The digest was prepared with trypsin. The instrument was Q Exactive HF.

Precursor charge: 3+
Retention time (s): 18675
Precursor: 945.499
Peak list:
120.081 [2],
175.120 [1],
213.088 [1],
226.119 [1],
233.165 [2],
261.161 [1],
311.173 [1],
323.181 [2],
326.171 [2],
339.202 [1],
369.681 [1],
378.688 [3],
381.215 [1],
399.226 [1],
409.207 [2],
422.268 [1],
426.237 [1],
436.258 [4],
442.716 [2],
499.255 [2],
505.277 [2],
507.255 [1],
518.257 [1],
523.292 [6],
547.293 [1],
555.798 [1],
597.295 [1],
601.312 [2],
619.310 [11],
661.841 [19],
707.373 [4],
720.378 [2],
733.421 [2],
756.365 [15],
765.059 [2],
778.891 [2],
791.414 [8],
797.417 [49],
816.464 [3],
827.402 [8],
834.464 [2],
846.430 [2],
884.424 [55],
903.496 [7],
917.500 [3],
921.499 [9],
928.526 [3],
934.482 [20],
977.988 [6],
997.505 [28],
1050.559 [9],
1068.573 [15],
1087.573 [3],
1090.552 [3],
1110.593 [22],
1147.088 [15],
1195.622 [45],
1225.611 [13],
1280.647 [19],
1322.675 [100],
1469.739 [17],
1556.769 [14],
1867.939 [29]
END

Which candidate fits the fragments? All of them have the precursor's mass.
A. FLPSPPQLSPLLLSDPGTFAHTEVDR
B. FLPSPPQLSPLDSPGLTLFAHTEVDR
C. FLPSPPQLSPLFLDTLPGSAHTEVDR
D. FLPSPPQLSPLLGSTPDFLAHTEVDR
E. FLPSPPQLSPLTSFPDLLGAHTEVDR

(E)
Matched fragment ions of the b and y series: 12 for A, 13 for B, 12 for C, 13 for D and 24 for E.

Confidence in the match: very high, 99%
Fragment assignments: 1322.675: y12+; 884.424: y8+; 1195.622: y22++; 1867.939: y17+; 997.505: y9+; 1110.593: y10+; 934.482: y17++; 661.841: y12++; 1469.739: y13+; 1147.088: y21++; 756.365: y6+; 1556.769: y14+; 1225.611: y11+; 619.310: y5+; 827.402: y7+; 523.292: internal-PPQLS; 977.988: y18++; 436.258: internal-PPQL; 378.688: y6++; 499.255: y9++; 233.165: a2+; 120.081: imm. F; 442.716: y8++; 778.891: y14++; 326.171: internal-PDL; 426.237: internal-PQLS; 175.120: y1+; 339.202: internal-PQL; 507.255: internal-PSPPQ; 399.226: internal-SPLT; 226.119: internal-PQ; 213.088: internal-PD; 555.798: y10++; 518.257: y4+; 547.293: y10-NH3++; 261.161: b2+; 369.681: y6-H2O++